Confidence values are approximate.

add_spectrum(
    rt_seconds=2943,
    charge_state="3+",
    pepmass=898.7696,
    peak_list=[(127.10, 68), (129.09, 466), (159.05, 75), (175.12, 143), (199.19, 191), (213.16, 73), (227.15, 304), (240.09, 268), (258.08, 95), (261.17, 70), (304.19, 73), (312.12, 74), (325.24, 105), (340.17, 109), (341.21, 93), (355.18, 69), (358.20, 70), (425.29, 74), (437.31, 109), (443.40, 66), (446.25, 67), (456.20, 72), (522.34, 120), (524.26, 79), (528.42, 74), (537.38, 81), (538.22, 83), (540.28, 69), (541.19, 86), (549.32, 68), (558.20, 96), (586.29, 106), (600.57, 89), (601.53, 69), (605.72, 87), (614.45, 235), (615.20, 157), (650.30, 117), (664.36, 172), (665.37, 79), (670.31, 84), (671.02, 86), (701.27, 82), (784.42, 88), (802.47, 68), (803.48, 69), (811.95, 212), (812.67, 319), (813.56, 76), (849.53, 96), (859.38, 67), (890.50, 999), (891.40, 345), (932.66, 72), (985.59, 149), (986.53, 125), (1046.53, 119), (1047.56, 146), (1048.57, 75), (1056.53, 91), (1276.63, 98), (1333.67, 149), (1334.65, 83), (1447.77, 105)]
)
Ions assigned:
* 175.12 = y(1) +R
* 522.34 = y(4) +FLS
* 664.36 = y(6) +AA
* 890.50 = y(8) +PE
* 1276.63 = y(12)
* 1333.67 = y(13) +G
* 1447.77 = y(14) +N
* 849.53 = y(16)^2 +HL
* 671.02 = y(19)^3 +EPS
* 258.08 = b(2) +EK
* 355.18 = b(3) +P
* 811.95 = b(23)^3
* 358.20 = y(3)-17
* 932.66 = y(18)-18^2
* 240.09 = b(2)-18
* 665.37 = y(6) 13C
* 891.40 = y(8) 13C
* 1334.65 = y(13) 13C
Proposed peptides:
1. EKPELSEPSHLNGPSSDPEAAFLSR (prob. 98%)
PTMs: none; Chemical formula: C116H180N32O42; Precursor mass error: -2.3 ppm; Share of listed intensity explained: 39%; Bond coverage: 12 of 24; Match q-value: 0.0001; Observed mass: 2693.287 Da; Order taken from the database: E1-K2, E4-S6, E7-S9, H10-L11, P14-D17, P18-E19, F22-L23

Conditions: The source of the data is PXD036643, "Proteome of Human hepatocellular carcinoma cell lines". Source species: Homo sapiens. Recorded for this sample: run type: fraction series; strain: HCCLM3; material: cultured cells; health: hepatocellular carcinoma; medium: DMEM with 10% fetal bovine serum; extract: whole-cell lysate tryptic peptides, high-pH reversed-phase fractionated; fraction: 3. The digest was prepared with trypsin. Instrument: Q Exactive HF (fragmentation by HCD). Expect fragment mass errors of up to 0.5 m/z.